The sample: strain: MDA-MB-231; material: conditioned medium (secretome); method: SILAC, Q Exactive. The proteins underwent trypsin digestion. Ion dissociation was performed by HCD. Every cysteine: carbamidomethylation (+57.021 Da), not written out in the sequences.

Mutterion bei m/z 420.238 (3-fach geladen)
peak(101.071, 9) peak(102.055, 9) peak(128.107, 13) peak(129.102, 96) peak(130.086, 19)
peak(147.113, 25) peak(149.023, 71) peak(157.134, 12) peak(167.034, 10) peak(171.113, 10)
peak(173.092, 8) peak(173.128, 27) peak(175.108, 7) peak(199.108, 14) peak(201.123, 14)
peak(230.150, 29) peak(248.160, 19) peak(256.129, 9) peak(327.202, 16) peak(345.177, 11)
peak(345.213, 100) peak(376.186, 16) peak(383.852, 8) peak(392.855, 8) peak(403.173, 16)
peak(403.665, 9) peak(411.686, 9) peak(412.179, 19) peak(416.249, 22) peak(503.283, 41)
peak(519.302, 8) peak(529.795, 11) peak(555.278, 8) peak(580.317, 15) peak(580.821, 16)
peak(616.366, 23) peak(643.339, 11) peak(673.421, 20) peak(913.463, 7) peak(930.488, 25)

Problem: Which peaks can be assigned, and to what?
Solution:
  101.071 imm(Q)
  129.102 y1-H2O
  130.086 y1-NH3
  147.113 y1
  171.113 int. PT-CO
  173.128 a2
  199.108 int. PT
  201.123 b2
  230.150 y2-H2O
  248.160 y2
  256.129 int. SAP
  327.202 y3-H2O
  345.177 int. TKD
  345.213 y3
  416.249 y4
  503.283 y5
  529.795 y10^2+
  580.317 y11^2+
  580.821 y11^2+ isotope
  616.366 y6
  643.339 b6
  913.463 y9-NH3
  930.488 y9

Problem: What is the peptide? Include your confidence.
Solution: VTKDAQLSAPTK - 99%

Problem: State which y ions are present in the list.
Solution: y1, y2, y3, y4, y5, y6, y9, y10 and y11.

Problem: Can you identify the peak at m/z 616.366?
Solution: The annotation at m/z 616.366 is y6, which stands for the last 6 residues (LSAPTK), charge 1+.

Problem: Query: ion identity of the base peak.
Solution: The ion y3 accounts for m/z 345.213: the last 3 residues (PTK), charge 1+.

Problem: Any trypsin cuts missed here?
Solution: Number missed: 1, directly after K3.